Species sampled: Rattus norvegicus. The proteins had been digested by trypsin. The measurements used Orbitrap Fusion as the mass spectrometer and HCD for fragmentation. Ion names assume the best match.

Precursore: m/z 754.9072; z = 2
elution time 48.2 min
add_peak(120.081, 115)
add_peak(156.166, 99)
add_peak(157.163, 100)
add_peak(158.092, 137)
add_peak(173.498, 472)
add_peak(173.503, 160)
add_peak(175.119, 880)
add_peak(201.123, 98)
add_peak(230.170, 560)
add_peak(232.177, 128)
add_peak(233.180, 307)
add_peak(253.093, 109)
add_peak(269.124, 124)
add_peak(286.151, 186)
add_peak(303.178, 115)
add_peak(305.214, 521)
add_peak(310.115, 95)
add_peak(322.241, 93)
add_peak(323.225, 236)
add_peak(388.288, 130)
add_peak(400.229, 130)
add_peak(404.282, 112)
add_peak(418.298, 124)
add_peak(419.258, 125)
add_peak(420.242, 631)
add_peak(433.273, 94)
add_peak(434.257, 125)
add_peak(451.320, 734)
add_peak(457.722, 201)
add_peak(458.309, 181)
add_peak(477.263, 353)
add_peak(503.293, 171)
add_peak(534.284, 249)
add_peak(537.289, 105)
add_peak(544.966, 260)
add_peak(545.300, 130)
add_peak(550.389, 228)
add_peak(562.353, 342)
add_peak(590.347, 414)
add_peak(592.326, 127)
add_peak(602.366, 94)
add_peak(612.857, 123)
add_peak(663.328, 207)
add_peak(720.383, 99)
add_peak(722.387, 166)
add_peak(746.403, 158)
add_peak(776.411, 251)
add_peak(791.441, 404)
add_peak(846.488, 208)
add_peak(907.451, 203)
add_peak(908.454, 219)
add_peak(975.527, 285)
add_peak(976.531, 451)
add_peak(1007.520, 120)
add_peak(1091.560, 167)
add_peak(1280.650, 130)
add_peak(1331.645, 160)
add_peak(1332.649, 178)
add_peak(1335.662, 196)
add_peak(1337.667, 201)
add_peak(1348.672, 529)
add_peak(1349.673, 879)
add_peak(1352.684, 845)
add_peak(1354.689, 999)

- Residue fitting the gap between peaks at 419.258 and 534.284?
  They sit 115.026 apart, and that matches aspartate (D) (residue mass 115.027).

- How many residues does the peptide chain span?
  It has 10 residues.

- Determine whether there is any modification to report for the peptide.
  Yes, this peptide carries a TMTpro tag on the N-terminus.

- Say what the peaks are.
  175.119 [y1 +R] | 303.178 [y2 +Q] | 503.293 [y4 +SL] | 602.366 [y5 +V] | 846.488 [y7 +LM] | 975.527 [y8 +E] | 419.258 [b1 +[TMTpro]-N] | 534.284 [b2 +D] | 663.328 [b3 +E] | 776.411 [b4 +L] | 907.451 [b5 +M] | 158.092 [y1-NH3] | 286.151 [y2-NH3] | 305.214 [intact tag] | 908.454 [b5 M+1]

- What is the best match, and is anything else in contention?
  1. [TMTpro]-NDELMVSLQR: near certain, 99%

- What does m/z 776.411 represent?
  mz=776.411; ion=b4; description=the first 4 residues (NDEL), charge 1+

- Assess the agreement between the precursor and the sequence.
  Calculated m/z: 754.9067; error: +0.6 ppm.

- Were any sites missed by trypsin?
  Missed sites: 0.